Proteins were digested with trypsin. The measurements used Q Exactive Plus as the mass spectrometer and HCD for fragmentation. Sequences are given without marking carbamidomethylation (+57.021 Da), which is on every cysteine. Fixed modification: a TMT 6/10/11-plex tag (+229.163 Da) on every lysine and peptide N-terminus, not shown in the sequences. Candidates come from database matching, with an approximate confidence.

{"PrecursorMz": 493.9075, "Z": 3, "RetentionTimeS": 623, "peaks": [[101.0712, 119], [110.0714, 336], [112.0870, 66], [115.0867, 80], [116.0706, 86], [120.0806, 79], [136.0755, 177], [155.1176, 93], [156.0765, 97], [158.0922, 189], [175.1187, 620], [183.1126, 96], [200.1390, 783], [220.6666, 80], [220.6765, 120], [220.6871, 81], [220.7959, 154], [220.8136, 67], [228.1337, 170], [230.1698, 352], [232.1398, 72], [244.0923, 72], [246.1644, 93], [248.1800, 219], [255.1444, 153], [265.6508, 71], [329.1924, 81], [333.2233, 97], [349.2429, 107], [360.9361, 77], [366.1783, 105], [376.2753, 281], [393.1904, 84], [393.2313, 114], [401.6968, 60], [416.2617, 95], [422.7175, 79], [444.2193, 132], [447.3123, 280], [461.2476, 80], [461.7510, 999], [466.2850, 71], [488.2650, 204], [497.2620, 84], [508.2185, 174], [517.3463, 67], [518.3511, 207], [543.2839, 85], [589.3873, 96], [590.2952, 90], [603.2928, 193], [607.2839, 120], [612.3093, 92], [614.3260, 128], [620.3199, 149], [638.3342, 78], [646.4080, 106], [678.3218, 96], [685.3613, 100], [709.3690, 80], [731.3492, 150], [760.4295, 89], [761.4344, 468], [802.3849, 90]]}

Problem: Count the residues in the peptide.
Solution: The peptide is 12 residues long.

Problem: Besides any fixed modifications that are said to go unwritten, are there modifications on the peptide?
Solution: Yes, the peptide carries oxidation on M11.

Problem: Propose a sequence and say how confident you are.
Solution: NSGDQAAVDAM[Oxidation]R
Certainty: confident, 99%

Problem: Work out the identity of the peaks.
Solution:
  101.0712 imm. Q
  112.0870 imm. R-NH3
  158.0922 y1-NH3
  175.1187 y1
  230.1698 cleaved tag
  329.1924 y3-CH4SO
  366.1783 y7-H2O 2+
  393.1904 y3
  444.2193 y4-CH4SO
  488.2650 b3
  508.2185 y4
  543.2839 y5-CH4SO
  603.2928 b4
  607.2839 y5
  614.3260 y6-CH4SO
  678.3218 y6
  685.3613 y7-CH4SO
  731.3492 b5
  802.3849 b6

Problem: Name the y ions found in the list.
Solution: y1, y3, y4, y5 and y6.

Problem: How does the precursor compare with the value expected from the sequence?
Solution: Theoretical m/z = 493.9068, thus error = +1.4 ppm.

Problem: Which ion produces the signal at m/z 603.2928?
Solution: The annotation at m/z 603.2928 is b4, which stands for the first 4 residues (NSGD), charge 1+.

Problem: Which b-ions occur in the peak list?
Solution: b3, b4, b5 and b6.